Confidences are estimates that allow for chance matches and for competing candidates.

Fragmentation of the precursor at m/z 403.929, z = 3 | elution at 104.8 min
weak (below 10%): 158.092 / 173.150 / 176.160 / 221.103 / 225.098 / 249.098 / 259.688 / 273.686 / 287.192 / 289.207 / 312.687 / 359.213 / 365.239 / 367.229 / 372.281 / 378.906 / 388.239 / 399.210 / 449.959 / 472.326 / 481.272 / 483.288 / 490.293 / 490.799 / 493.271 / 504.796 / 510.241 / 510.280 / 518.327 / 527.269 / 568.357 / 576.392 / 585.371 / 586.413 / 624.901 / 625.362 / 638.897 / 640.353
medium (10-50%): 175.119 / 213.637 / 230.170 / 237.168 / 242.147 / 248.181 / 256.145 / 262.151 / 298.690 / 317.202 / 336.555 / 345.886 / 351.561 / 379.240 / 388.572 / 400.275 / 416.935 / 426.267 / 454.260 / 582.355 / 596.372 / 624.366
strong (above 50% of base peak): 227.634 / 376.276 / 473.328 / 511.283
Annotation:
| m/z | ion |
|---|---|
| 227.63 | b2^2 |
| 230.17 | whole tag |
| 237.17 | y2^2 |
| 256.15 | b3^2 |
| 289.21 | a1 |
| 312.69 | b4^2 |
| 317.20 | b1 |
| 376.28 | y1 |
| 426.27 | a2 |
| 454.26 | b2 |
| 473.33 | y2 |
| 483.29 | a3 |
| 493.27 | b3-H2O |
| 511.28 | b3 |
| 586.41 | y3 |
| 596.37 | a4 |
| 624.37 | b4 |
Best candidate: [TMT6plex]-SHGLLPK[TMT6plex]
ID confidence: 99%
Molecular formula: C50[13C]8H98N12[15N]2O13
Monoisotopic mass: 1208.7647 Da
From protein: Phosphatidylinositol 3,4,5-trisphosphate-dependent Rac exchanger 1 protein (PREX1, Q8TCU6)
Species: Homo sapiens

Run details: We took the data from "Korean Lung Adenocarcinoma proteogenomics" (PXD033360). The sample originates from Homo sapiens. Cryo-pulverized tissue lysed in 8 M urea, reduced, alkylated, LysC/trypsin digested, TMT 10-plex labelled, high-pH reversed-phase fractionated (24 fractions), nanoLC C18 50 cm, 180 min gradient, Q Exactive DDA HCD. Cleaved with trypsin. MS/MS on Q Exactive, fragmentation by HCD.